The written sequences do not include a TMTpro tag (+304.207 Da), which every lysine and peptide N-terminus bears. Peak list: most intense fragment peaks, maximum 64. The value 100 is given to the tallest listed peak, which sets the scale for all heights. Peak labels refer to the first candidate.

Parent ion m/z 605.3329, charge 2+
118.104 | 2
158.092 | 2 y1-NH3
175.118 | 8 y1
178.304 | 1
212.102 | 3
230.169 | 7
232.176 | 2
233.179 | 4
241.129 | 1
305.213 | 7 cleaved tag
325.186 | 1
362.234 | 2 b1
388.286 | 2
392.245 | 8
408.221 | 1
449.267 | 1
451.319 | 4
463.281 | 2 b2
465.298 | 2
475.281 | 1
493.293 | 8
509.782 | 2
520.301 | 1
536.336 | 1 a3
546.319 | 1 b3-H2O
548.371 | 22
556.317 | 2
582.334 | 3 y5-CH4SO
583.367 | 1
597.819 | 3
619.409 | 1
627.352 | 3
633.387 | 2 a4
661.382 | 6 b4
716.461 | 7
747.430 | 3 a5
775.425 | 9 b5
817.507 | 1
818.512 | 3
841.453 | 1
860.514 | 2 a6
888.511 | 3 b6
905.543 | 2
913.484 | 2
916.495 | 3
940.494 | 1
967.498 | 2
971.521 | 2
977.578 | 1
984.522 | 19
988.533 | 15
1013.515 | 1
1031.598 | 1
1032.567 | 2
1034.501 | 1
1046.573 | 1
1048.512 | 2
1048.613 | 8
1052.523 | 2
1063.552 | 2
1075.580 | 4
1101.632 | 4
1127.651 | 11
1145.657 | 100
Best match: GTTPNLM[Oxidation]R - 90%
PTMs: oxidation on M7; Calculated monoisotopic mass: 1208.6508 Da; Precursor error: +0.4 ppm; Share of listed intensity explained: 16%; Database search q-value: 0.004; From protein: Mitochondrial brown fat uncoupling protein 1 (Ucp1, P12242); Taxon: Mus musculus; Precursor neutral mass: 1208.651 Da; Order not shown by the fragments: T3-P4

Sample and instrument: The sample analysed here came from Mus musculus. The sample: strain: C57BL/6J; genotype: wild type; mixed in run: ages 6, 15, 24 and 30 months. The protease here was trypsin. Data acquired on Orbitrap Fusion Lumos.